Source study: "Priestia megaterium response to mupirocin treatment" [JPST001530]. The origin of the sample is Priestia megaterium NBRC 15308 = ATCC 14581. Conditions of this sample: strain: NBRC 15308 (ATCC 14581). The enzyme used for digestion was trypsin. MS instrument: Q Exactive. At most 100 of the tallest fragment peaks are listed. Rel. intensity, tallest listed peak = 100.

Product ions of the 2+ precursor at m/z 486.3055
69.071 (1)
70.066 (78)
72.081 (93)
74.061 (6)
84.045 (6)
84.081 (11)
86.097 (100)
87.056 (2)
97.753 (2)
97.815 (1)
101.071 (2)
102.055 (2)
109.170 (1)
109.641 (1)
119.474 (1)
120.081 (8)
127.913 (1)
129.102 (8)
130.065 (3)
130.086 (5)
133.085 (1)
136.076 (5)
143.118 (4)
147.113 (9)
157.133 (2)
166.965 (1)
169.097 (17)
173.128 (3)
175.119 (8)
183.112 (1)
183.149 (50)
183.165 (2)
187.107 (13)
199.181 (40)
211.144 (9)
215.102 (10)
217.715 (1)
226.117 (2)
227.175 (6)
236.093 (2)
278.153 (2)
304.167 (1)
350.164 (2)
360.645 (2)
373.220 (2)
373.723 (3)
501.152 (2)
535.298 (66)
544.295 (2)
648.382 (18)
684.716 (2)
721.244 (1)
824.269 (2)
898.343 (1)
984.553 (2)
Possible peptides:
1. LLPLGGFVR | 90%
Molecular formula: C47H78N12O10; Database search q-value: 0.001; Taxon: Priestia megaterium; Observed mass: 970.596 Da
Identified fragments:
| m/z | ion |
|---|---|
| 70.066 | immonium P |
| 72.081 | immonium V |
| 86.097 | immonium L/I |
| 120.081 | immonium F |
| 175.119 | y1 |
| 183.149 | internal LP-CO |
| 199.181 | a2 |
| 211.144 | internal LP |
| 227.175 | b2 |
| 304.167 | internal GFV |
| 373.220 | y7²⁺ |
| 535.298 | y5 |
| 648.382 | y6 |